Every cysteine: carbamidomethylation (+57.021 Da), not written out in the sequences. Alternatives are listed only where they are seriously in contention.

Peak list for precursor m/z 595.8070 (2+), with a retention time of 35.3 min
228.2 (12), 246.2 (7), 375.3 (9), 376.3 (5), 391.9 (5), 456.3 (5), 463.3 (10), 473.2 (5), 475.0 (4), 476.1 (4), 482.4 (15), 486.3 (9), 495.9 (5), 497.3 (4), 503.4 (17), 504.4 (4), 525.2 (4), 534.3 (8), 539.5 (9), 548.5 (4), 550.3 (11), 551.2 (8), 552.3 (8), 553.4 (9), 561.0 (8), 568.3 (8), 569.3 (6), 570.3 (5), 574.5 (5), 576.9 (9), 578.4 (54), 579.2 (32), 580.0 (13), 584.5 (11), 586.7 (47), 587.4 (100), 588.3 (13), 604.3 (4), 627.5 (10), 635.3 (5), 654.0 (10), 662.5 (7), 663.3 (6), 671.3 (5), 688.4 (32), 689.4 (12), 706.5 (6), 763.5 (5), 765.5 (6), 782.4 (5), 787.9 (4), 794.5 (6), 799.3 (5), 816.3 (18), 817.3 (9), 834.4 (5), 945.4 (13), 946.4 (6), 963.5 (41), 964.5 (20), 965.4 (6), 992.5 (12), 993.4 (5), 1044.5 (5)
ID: LNFQTPEDVK - 99%
Elemental formula: C53H83N13O18 | Monoisotopic mass: 1189.5979 Da | Mass error: +1.3 ppm | Bonds covered: 7 of 9 | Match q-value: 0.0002 | From protein: Flagellar associated protein (CHLRE_12g544450v5, A0A2K3D6N5) | Protein positions: 333-342 | Neutral mass: 1189.599 Da | Stretches of unproven order: P6-D8
Identified fragments: {"228.2": "b2", "246.2": "y2", "375.3": "b3", "482.4": "y8++", "486.3": "b4-NH3", "503.4": "b4", "504.4": "b4 isotope", "539.5": "y9++", "586.7": "p-H2O++", "587.4": "y5", "588.3": "y5 isotope", "604.3": "b5", "671.3": "y6-NH3", "688.4": "y6", "689.4": "y6 isotope", "799.3": "y7-NH3", "816.3": "y7", "817.3": "y7 isotope", "945.4": "b8", "963.5": "y8", "964.5": "y8 isotope", "1044.5": "b9"}

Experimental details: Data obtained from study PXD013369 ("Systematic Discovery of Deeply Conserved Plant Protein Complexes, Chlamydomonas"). In terms of species, the sample is from Chlamydomonas reinhardtii. Recorded for this sample: run type: fraction series; material: whole cells; fraction: 50. Digestion protease: trypsin. MS2 fragmentation method: CID. MS2 resolution: low (0.5 m/z tolerance).